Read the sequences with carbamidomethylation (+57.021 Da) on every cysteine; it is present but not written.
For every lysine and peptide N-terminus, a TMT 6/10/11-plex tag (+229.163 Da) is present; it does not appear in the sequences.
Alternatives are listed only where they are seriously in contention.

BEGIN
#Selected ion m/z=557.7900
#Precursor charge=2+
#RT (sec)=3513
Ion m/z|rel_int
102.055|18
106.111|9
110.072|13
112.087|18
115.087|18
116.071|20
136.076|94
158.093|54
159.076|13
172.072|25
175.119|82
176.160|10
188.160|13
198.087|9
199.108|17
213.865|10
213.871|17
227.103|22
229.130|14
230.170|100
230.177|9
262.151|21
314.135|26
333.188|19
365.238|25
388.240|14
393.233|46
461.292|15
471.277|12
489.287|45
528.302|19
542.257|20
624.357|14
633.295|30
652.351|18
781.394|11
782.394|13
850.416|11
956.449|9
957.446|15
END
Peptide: YYPESAR 0.75
Precursor neutral mass: 1113.565 Da
Labelled peaks: 175.119 y1; 333.188 y3; 393.233 b1; 782.394 b4; 158.093 y1-NH3; 229.130 y2-NH3; 542.257 y5-NH3; 365.238 a1; 528.302 a2; 314.135 internal PES; 102.055 imm. E; 112.087 imm. R-NH3; 136.076 imm. Y; 230.170 intact tag

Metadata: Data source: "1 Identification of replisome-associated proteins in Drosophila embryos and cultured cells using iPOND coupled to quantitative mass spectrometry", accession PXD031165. In terms of species, the sample is from Drosophila melanogaster. EdU pulse (about 10 min) or thymidine chase (30 min), formaldehyde fixation, click biotinylation, streptavidin capture; trypsin digestion, TMT10plex labelling, MudPIT LC-MS/MS on Exploris 480 (embryos) or Q Exactive HF (S2 cells), Proteome Discoverer search results. Digestion enzyme: trypsin. Fragmentation mode: HCD.